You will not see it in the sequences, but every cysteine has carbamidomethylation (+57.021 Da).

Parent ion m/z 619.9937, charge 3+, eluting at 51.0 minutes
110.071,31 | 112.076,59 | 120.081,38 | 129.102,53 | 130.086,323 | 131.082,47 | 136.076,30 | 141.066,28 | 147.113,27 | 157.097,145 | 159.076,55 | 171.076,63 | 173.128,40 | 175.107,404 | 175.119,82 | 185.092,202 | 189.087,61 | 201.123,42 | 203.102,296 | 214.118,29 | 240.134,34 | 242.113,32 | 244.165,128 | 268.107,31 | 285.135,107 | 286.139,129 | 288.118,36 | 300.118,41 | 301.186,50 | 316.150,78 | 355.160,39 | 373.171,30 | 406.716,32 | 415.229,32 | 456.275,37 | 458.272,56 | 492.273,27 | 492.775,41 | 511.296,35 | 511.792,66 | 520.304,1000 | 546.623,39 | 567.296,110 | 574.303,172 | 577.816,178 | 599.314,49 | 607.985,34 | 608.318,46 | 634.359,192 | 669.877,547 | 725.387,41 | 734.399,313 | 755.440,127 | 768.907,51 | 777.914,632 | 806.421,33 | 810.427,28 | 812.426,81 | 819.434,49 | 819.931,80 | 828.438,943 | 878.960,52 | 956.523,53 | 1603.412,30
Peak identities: 520.304 [y9^2] | 828.438 [y15^2] | 777.914 [y14^2] | 669.877 [y12^2] | 175.107 [a2] | 734.399 [y13^2] | 203.102 [b2] | 185.092 [b2-H2O] | 634.359 [y11^2] | 577.816 [y10^2] | 286.139 [b3-H2O] | 755.440 [y7] | 175.119 [y1] | 819.931 [y15-NH3^2] | 511.792 [y9-NH3^2] | 171.076 [int TS-H2O] | 189.087 [int TS] | 458.272 [y4] | 878.960 [y16^2] | 768.907 [y14-H2O^2] | 819.434 [y15-H2O^2] | 201.123 [int SL] | 725.387 [y13-H2O^2] | 173.128 [int SL-CO] | 456.275 [y8^2] | 288.118 [int SEA] | 511.296 [y9-H2O^2] | 373.171 [b4-H2O]
Peptide matches: {"TTTSEAIDQRPSLPVSR": "99%"}
Calculated mass: 1856.9592 Da | Precursor error: +0.0 ppm | Share of listed intensity explained: 72% | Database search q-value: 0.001 | From protein: Transcription regulator HTH, APSES-type DNA-binding domain (A0A0F7SRB8) | Organism: Phaffia rhodozyma | Observed mass: 1856.959 Da

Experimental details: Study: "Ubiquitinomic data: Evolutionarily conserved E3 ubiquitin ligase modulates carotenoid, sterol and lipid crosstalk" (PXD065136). The biological material was derived from Phaffia rhodozyma. Conditions of this sample: strain: CBS 6938; material: cells; time: 12 h culture; extract: K-ε-GG ubiquitin remnant peptide enrichment. Protease: trypsin. Fragmentation by HCD; spectra measured on Q Exactive HF-X.